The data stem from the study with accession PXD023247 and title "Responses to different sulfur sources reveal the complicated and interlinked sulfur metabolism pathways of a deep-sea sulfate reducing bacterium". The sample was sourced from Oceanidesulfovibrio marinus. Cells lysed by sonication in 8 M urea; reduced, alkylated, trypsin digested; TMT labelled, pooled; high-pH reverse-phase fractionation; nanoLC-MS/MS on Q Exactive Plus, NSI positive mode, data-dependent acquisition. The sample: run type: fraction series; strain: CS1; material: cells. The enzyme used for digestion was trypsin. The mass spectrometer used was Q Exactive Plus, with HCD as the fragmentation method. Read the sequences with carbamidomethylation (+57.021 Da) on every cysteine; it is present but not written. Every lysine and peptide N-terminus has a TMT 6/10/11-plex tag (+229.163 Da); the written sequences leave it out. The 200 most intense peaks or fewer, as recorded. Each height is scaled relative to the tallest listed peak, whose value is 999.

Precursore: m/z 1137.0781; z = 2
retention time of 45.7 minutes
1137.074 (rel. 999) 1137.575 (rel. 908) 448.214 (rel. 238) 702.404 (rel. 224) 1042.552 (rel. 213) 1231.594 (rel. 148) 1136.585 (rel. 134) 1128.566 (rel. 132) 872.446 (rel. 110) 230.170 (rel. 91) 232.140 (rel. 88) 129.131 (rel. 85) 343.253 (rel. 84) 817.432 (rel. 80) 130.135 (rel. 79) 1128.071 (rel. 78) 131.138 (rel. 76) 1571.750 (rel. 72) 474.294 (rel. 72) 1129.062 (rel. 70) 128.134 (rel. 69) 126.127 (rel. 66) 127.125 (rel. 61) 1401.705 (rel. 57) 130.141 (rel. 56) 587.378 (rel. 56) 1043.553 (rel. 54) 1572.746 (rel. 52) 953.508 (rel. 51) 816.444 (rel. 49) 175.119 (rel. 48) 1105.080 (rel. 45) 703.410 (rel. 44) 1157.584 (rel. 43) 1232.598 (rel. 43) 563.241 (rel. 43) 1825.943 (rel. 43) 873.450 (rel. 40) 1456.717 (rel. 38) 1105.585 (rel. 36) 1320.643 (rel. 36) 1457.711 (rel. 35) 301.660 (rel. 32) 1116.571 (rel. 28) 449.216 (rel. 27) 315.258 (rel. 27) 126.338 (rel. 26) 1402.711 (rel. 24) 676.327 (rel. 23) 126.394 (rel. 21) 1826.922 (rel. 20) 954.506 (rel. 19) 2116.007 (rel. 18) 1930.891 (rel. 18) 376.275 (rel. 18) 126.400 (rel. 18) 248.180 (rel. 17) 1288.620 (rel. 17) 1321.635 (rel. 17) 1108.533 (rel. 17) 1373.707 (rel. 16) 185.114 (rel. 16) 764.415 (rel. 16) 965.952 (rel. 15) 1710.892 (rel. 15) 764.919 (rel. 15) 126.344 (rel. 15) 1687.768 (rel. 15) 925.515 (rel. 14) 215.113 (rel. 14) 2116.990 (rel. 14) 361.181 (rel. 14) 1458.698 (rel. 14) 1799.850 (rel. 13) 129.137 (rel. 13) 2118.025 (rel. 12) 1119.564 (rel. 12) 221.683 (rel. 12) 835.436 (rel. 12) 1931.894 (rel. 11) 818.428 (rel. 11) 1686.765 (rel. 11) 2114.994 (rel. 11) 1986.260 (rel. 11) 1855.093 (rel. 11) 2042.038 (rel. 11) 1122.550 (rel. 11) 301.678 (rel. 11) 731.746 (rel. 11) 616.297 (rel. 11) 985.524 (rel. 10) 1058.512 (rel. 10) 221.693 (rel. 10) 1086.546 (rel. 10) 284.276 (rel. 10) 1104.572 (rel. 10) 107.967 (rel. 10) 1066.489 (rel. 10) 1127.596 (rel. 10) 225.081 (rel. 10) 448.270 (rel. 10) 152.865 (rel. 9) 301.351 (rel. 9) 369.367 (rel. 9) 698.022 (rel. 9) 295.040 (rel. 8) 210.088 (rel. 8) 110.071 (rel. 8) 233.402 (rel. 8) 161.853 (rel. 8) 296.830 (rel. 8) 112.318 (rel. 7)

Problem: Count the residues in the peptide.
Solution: The peptide is 18 residues long.

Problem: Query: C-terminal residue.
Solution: R = arginine.

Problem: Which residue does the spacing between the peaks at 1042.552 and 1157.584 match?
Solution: Between the peaks lies a gap of 115.032, matching asparagine (N) with deamidation, for which the residue mass is 115.027.

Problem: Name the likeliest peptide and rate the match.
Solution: LMLDNHYN(deam)GLPVIDSEGR
Reliability: 99%

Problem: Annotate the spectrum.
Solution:
110.071	imm(H)
126.127	tag reporter
127.125	tag reporter
128.134	tag reporter
129.131	tag reporter
129.137	tag reporter
130.135	tag reporter
130.141	tag reporter
131.138	tag reporter
175.119	y1
215.113	y2-NH3
230.170	tag ion
232.140	y2
315.258	a1
343.253	b1
361.181	y3
448.214	y4
449.216	y4 iso1
474.294	b2
563.241	y5
587.378	b3
676.327	y6
702.404	b4
703.410	b4 iso1
816.444	b5
872.446	y8
873.450	y8 iso1
925.515	a6
953.508	b6
954.506	b6 iso1
965.952	y17^2+
985.524	y9
1042.552	y10
1043.553	y10 iso1
1116.571	b7
1128.071	precursor-H2O^2+
1128.566	precursor-NH3^2+
1129.062	precursor-NH3^2+ iso1
1137.074	precursor^2+
1137.575	precursor^2+ iso1
1157.584	y11
1231.594	b8
1232.598	b8 iso1
1288.620	b9
1320.643	y12
1321.635	y12 iso1
1373.707	a10
1401.705	b10
1402.711	b10 iso1
1571.750	y14
1572.746	y14 iso1
1686.765	y15
1687.768	y15 iso1
1710.892	b13
1799.850	y16
1825.943	b14
1930.891	y17
1931.894	y17 iso1

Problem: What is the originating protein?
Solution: CBS domain-containing protein (DQK91_06750, A0A6P1ZIB9), residues 27 to 44.

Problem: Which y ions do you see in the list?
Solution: y1, y2, y3, y4, y5, y6, y8, y9, y10, y11, y12, y14, y15, y16 and y17.

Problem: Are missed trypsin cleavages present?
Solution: None.